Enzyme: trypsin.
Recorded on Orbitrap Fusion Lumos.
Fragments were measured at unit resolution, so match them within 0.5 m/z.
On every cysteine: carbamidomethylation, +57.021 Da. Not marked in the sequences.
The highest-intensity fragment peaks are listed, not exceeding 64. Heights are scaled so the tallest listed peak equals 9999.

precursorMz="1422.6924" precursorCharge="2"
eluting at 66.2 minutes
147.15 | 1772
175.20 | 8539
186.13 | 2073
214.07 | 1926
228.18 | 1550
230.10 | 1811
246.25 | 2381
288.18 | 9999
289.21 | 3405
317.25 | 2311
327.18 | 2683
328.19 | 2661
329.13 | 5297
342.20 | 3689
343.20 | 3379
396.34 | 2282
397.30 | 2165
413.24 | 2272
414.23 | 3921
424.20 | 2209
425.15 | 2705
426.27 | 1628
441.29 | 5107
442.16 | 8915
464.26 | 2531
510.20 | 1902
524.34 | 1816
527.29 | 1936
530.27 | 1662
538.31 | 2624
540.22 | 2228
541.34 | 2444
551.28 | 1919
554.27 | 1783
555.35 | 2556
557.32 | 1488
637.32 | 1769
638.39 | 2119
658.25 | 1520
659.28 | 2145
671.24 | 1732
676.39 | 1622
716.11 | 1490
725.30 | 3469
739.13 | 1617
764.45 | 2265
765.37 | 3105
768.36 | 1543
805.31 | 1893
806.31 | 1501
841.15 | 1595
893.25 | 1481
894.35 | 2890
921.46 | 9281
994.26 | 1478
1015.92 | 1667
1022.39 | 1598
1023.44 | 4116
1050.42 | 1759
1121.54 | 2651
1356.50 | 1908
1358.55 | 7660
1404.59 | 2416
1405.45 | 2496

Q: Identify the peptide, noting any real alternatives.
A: {"IDNVLVCPNSNCISHAEPVSSSFAVK": "secure, 99%"}

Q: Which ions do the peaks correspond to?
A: 147.15 y1; 228.18 y2-H2O; 246.25 y2; 317.25 y3; 414.23 a4; 424.20 b4-H2O; 425.15 b4-NH3; 442.16 b4; 464.26 y4; 527.29 a5; 538.31 b5-NH3; 551.28 y5; 555.35 b5; 637.32 b6-NH3; 638.39 y6; 725.30 y7; 894.35 b8-NH3; 921.46 y9; 1015.92 y19++; 1050.42 y10; 1121.54 y11; 1358.55 a12

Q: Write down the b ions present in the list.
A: b4 and b5.

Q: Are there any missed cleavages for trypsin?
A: It has none.

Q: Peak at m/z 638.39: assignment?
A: The ion observed at m/z 638.39 is y6. It represents the last 6 residues (SSFAVK), charge 1+.

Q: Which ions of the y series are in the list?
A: y1, y2, y3, y4, y5, y6, y7, y9, y10, y11 and y19.